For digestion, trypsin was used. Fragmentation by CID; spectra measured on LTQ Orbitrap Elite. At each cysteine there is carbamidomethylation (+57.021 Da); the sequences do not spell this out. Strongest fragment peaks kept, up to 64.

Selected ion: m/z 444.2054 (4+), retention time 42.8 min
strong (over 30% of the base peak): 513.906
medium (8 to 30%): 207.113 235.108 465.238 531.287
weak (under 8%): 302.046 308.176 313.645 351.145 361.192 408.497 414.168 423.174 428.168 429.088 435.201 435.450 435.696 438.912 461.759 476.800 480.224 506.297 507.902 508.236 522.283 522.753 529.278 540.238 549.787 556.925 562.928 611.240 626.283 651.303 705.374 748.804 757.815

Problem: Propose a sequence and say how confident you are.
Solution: SFTHEQDSHGN[+0.9840]SSVIK 90%

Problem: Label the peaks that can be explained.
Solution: a2 = 207.11, b2 = 235.11, b7-H2O²⁺ = 414.17, b7²⁺ = 423.17, y9²⁺ = 465.24, y13³⁺ = 480.22, y14³⁺ = 513.91, y10²⁺ = 522.75, y15³⁺ = 562.93, y12²⁺ = 651.30, y7 = 705.37, b14-H2O²⁺ = 748.80, b14²⁺ = 757.82

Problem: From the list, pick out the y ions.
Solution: y7, y9, y10, y12, y13, y14 and y15.

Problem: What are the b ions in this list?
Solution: b2, b7 and b14.

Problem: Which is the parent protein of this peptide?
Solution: BTB/POZ domain-containing protein 8 (Btbd8, D3YUB6), residues 788 to 803.

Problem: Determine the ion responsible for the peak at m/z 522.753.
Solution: m/z 522.753 corresponds to y10²⁺, i.e. the last 10 residues (DSHGNSSVIK), charge 2+.